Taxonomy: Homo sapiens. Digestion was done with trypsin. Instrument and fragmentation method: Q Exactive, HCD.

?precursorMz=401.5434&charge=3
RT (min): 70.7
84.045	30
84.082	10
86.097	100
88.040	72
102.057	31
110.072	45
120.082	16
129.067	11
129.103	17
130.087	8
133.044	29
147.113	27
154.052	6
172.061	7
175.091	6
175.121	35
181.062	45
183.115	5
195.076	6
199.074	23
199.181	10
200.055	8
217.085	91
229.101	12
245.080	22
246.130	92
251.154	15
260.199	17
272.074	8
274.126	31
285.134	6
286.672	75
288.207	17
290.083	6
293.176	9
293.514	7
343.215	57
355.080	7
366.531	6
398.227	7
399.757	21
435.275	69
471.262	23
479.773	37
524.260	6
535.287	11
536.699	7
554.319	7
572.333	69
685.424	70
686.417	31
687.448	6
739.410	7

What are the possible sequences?
DEC[+57.0215]ILHFLR, 0.99

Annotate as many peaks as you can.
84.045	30 imm(E-H2O)
84.082	10 unassigned
86.097	100 imm(L/I)
88.040	72 a1
102.057	31 imm(E)
110.072	45 imm(H)
120.082	16 imm(F)
129.067	11 unassigned
129.103	17 unassigned
130.087	8 unassigned
133.044	29 imm(C(cam))
147.113	27 unassigned
154.052	6 unassigned
172.061	7 unassigned
175.091	6 unassigned
175.121	35 y1
181.062	45 unassigned
183.115	5 unassigned
195.076	6 unassigned
199.074	23 unassigned
199.181	10 unassigned
200.055	8 unassigned
217.085	91 a2
229.101	12 unassigned
245.080	22 b2
246.130	92 int C[+57.0215]I-CO
251.154	15 int LH
260.199	17 unassigned
272.074	8 int EC[+57.0215]-H2O
274.126	31 int C[+57.0215]I
285.134	6 unassigned
286.672	75 y4 2+
288.207	17 y2
290.083	6 int EC[+57.0215]
293.176	9 unassigned
293.514	7 unassigned
343.215	57 y5 2+
355.080	7 unassigned
366.531	6 unassigned
398.227	7 unassigned
399.757	21 y6 2+
435.275	69 y3
471.262	23 y7-NH3 2+
479.773	37 y7 2+
524.260	6 unassigned
535.287	11 y8-H2O 2+
536.699	7 unassigned
554.319	7 unassigned
572.333	69 y4
685.424	70 y5
686.417	31 unassigned
687.448	6 unassigned
739.410	7 unassigned

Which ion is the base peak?
That's imm(L/I) at m/z 86.097, in other words the immonium ion of leucine or isoleucine.

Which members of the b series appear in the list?
b2.

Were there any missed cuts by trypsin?
None.

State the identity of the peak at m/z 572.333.
The signal at m/z 572.333 is annotated y4: the last 4 residues (HFLR), charge 1+.